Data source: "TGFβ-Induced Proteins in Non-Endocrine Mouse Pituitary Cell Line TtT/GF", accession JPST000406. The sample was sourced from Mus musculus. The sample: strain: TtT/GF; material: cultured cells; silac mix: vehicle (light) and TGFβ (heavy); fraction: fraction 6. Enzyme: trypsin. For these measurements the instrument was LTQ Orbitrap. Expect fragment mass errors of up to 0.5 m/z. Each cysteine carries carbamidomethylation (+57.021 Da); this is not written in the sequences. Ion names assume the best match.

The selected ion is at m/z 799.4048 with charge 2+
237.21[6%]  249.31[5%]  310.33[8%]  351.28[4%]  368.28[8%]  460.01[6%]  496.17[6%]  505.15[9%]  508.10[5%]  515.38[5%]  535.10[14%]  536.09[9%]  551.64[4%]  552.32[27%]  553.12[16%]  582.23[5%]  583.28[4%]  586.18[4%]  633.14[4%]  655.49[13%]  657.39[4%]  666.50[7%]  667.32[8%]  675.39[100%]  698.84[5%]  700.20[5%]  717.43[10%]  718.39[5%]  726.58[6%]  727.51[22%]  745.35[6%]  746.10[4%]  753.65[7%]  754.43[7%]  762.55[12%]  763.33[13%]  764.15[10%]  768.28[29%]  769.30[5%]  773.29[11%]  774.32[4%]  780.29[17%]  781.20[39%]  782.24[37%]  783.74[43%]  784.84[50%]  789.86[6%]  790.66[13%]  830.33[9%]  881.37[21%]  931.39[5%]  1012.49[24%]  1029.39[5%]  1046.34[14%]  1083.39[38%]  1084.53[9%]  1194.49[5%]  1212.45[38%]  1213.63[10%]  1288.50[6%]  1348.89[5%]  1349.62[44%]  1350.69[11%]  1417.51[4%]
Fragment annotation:
310.33 y_2+ +ER(+6)
552.32 y_4+ +LE
667.32 y_5+ +D
768.28 y_6+ +T
881.37 y_7+ +I
1012.49 y_8+ +M
1083.39 y_9+ +A
1212.45 y_10+ +E
1349.62 y_11+ +H
675.39 y_11++
249.31 b_2+ +NK(+6)
586.18 b_5+ +HEA
717.43 b_6+ +M
830.33 b_7+ +I
931.39 b_8+ +T
1046.34 b_9+ +D
1288.50 b_11+ +LE
1417.51 b_12+ +E
535.10 y_4-NH3+
1194.49 y_10-H2O+
368.28 b_3-H2O+
700.20 b_6-NH3+
1029.39 b_9-NH3+
790.66 p-H2O++
718.39 b_6+ isotope
769.30 y_6+ isotope
1084.53 y_9+ isotope
1213.63 y_10+ isotope
1350.69 y_11+ isotope
Putative peptide: NK(+6)HEAMITDLEER(+6)
ID confidence: very high
Mods: a heavy SILAC label on K2 and a heavy SILAC label on R13
Elemental formula: C53[13C]12H108N20O24S
Precursor error: -1.1 ppm
Backbone bonds with an ion: 10 of 12
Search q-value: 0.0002
Protein: Myosin-9 (Myh9, Q8VDD5)
Location: 1023-1035
Species: Mus musculus